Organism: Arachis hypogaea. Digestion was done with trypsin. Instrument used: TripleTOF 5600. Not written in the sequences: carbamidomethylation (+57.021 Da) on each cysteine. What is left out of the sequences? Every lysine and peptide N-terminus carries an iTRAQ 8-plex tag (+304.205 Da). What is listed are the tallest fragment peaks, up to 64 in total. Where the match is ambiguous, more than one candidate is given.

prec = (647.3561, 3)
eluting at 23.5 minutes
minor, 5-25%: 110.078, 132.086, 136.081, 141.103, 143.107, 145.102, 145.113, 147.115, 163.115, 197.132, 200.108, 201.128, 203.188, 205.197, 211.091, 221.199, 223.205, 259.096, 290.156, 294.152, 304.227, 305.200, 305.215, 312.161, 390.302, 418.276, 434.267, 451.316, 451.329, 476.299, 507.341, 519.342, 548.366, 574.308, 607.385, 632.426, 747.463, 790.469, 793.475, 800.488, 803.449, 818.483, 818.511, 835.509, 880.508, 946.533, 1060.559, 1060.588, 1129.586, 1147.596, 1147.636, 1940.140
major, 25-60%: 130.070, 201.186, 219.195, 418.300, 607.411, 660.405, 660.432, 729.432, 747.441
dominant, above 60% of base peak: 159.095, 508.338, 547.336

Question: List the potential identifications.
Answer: IEISAQNSWVGK
Conf.: 99%

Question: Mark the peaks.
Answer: 390.302 = a1, 418.300 = b1, 451.316 = y1, 508.338 = y2, 519.342 = a2, 547.336 = b2, 607.411 = y3, 632.426 = a3, 660.432 = b3, 729.432 = b4-H2O, 747.463 = b4, 793.475 = y4, 800.488 = b5-H2O, 818.483 = b5, 880.508 = y5, 946.533 = b6, 1060.588 = b7, 1147.636 = b8

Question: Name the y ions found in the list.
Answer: y1, y2, y3, y4 and y5.

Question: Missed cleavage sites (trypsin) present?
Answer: There are none.

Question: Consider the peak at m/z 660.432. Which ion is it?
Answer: m/z 660.432, ion b3, the first 3 residues (IEI), charge 1+.

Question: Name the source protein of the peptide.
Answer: Triosephosphate isomerase (Ahy_B06g082725, A0A444YP41), residues 121 to 132 (not unique: other genes encoding it, 1).